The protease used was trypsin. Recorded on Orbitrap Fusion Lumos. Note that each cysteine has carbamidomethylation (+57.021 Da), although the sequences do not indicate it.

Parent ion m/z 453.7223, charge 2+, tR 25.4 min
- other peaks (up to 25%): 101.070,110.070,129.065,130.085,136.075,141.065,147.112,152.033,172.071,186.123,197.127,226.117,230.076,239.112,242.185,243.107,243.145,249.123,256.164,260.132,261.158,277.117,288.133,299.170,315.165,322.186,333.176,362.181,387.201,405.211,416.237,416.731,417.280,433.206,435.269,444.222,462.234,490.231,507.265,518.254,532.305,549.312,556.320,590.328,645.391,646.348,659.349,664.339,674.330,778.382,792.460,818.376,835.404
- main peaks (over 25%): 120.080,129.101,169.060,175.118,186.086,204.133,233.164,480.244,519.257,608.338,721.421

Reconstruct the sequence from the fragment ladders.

From precursor m/z 453.7223 and charge 2+, the neutral mass comes to 905.430 Da.

y ions read from the C-terminal end; the starting point is water plus a proton (19.018):
y1 175.118: +156.100 = R
y2 322.186: +147.068 = F
y3 435.269: +113.083 = L/I
y4 549.312: +114.043 = N
y5 664.339: +115.027 = D
y6 778.382: +114.043 = N
y7 835.404: +57.022 = G
What remains between the final y ion and the whole peptide (MH+)? 71.03 = A

We read the b series from the N-terminus, starting from a proton (1.007):
b(n) 129.065: +128.058 = possibly Q, or A + G
b(n) 243.107: +114.042 = N

With a calculated mass of 905.436 Da, AGNDNLFR is the matched peptide. These steps cannot tell L from I.

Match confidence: 99%
Fragment assignments:
mz,ion
175.118,y1
322.186,y2
435.269,y3
549.312,y4
664.339,y5
778.382,y6
835.404,y7
129.065,b2
243.107,b3
818.376,y7-NH3
101.070,a2
490.231,internal DNLF
120.080,immonium F